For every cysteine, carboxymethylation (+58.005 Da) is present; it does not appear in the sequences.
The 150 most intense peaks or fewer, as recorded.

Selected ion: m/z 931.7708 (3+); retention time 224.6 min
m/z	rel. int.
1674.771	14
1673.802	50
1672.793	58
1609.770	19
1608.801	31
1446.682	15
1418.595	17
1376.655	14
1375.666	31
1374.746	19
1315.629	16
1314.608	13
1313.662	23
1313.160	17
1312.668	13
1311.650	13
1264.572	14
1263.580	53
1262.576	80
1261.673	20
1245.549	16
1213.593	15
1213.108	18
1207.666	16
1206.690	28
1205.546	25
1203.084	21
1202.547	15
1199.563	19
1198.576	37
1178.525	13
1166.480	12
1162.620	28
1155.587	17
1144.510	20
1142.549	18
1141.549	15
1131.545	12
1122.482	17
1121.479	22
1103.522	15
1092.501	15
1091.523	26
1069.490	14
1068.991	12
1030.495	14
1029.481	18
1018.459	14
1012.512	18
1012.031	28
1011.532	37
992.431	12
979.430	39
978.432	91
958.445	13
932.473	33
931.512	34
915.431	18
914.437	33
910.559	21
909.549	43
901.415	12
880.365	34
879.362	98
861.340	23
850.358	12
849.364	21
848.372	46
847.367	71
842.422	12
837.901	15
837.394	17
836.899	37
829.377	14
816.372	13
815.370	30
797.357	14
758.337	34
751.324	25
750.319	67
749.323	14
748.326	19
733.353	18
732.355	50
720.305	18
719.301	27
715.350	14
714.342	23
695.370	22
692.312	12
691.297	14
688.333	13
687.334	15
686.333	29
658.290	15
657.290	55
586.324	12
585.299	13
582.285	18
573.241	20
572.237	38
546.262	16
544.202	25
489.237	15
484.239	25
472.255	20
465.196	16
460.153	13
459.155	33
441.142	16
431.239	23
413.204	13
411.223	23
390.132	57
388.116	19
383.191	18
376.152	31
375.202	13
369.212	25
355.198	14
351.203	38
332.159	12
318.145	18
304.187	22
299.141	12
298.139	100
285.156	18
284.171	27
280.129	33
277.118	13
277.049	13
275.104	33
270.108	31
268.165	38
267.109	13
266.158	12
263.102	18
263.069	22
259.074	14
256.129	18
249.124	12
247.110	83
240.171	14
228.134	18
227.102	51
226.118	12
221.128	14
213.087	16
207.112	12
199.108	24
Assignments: y2+ +HK = 284.171, y3+ +F = 431.239, y4+ +D = 546.262, y6+ +GM(+15.99) = 750.319, y7+ +E = 879.362, y8+ +V = 978.432, y9+ +L = 1091.523, y10+ +N = 1205.546, y11+ +G = 1262.576, y12+ +L = 1375.666, y13+ +A = 1446.682, y15+ +PE = 1672.793, y15++ = 836.899, y16++ +E = 901.415, y18++ +SF = 1018.459, y19++ +T = 1068.991, b2+ +IC = 275.104, b3+ +D = 390.132, b5+ +PG = 544.202, b6+ +L = 657.290, b7+ +T = 758.337, b9+ +SF = 992.431, b10+ +E = 1121.479, b13+ +PEA = 1418.595, y2-H2O+ = 266.158, y7-H2O+ = 861.340, y8-CH4SO+ = 914.437, y11-CH4SO+ = 1198.576, y11-NH3+ = 1245.549, y15-CH4SO+ = 1608.801, a2+ = 247.110, PGL internal = 268.165, DPG internal = 270.108, PEA-H2O internal = 280.129, LGN internal = 285.156, PEA internal = 298.139, PGLT internal = 369.212, DPGL internal = 383.191, PEAL internal = 411.223, TSFE internal = 465.196, PEALGN internal = 582.285, PEA internal isotope = 299.141, b6+ isotope = 658.290, y6+ isotope = 751.324, y15++ isotope = 837.394, y15++ 2nd isotope = 837.901, y7+ isotope = 880.365, y8+ isotope = 979.430, y19++ isotope = 1069.490, b10+ isotope = 1122.482, y11+ isotope = 1263.580, y15+ isotope = 1673.802
Suggested sequence: ICDPGLTSFEPEALGNLVEGM(+15.99)DFHK, 0.90
PTMs: oxidation on M21
Explained intensity: 47%
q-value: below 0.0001
Residues the ladder does not order: I1-C2, P4-G5, S8-F9, P11-E12, G20-M21, H24-K25

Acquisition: Species in the dataset: Callithrix jacchus and Mus musculus. Sample details: health: normal; time: adult; extract: postsynaptic density fraction. Protein digestion was performed with trypsin. Run on Q Exactive HF-X, fragmented with HCD.